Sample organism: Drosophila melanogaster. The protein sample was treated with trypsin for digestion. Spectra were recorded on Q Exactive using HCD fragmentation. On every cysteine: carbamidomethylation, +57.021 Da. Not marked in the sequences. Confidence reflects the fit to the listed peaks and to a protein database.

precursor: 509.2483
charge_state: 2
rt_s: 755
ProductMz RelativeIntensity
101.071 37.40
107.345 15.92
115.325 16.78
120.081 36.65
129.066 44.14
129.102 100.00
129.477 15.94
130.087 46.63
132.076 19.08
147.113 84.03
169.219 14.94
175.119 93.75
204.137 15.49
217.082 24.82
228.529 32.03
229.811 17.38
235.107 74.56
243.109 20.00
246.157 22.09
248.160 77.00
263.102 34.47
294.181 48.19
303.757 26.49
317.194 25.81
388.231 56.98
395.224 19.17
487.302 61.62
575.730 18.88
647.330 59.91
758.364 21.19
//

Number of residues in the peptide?
Length: 10 residues.

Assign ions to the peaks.
y1 +R	175.12
y2 +A	246.16
y3 +A	317.19
y4 +A	388.23
y5 +V	487.30
y6 +C	647.33
b2 +GA	129.07
b3 +N	243.11
y7-NH3	758.36
a2	101.07

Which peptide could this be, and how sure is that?
GANQCVAAAR - almost certain

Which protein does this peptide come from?
Ribokinase (Dmel\CG13369, O77425), residues 43 to 52.

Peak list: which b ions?
b2 and b3.

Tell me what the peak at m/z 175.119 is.
m/z 175.119 is assigned as y1, that is, the last residue (R), charge 1+.

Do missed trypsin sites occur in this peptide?
Zero missed sites.